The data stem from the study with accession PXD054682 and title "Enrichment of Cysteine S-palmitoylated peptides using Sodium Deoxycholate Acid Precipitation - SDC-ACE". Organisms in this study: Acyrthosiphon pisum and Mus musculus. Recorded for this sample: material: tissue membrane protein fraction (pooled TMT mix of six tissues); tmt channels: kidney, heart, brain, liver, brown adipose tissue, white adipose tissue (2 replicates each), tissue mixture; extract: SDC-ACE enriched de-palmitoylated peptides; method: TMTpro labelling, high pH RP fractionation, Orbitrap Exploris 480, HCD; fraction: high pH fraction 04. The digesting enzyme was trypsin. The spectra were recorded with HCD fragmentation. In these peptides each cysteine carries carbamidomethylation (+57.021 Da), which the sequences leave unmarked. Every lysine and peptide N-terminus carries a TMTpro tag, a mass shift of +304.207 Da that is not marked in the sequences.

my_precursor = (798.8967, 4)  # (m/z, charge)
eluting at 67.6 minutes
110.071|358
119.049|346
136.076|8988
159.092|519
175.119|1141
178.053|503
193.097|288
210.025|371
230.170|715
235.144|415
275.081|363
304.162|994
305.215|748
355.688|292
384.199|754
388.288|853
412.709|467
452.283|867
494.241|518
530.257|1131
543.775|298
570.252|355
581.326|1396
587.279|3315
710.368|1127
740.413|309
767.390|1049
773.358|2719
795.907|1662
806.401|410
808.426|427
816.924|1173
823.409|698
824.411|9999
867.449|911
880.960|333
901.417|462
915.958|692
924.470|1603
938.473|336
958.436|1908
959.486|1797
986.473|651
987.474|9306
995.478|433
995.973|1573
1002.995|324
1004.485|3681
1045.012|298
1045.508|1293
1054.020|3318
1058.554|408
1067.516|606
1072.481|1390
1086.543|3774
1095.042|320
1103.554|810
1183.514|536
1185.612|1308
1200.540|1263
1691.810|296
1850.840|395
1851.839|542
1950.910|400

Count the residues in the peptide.
22 residues in total.

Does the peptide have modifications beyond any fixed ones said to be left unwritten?
The answer is no.

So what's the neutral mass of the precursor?
3191.558 Da, obtained as 4 × (m/z − 1.00728).

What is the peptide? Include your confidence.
{"FEEGGYVVCNTKQNGQWGPEER": "99%"}

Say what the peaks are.
immonium Y (136.076), immonium W (159.092), y1 (175.119), internal CN (275.081), y2 (304.162), cleaved tag (305.215), b1 (452.283), y4 (530.257), y5-NH3 (570.252), b2 (581.326), y5 (587.279), b3 (710.368), b4 (767.390), y6 (773.358), b5-H2O (806.401), internal CNTK (808.426), y11++ (816.924), b5 (824.411), y12++ (867.449), y7 (901.417), y13-NH3++ (915.958), y13++ (924.470), y8 (958.436), a6 (959.486), b6 (987.474), y14-H2O++ (995.478), y14-NH3++ (995.973), y14++ (1004.485), y15-H2O++ (1045.012), y15-NH3++ (1045.508), y15++ (1054.020), a7 (1058.554), y9 (1072.481), b7 (1086.543), y16-NH3++ (1095.042), y16++ (1103.554), y10-NH3 (1183.514), b8 (1185.612), y10 (1200.540)

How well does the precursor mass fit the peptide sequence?
Calculation gives m/z 798.8971, hence an error of -0.5 ppm.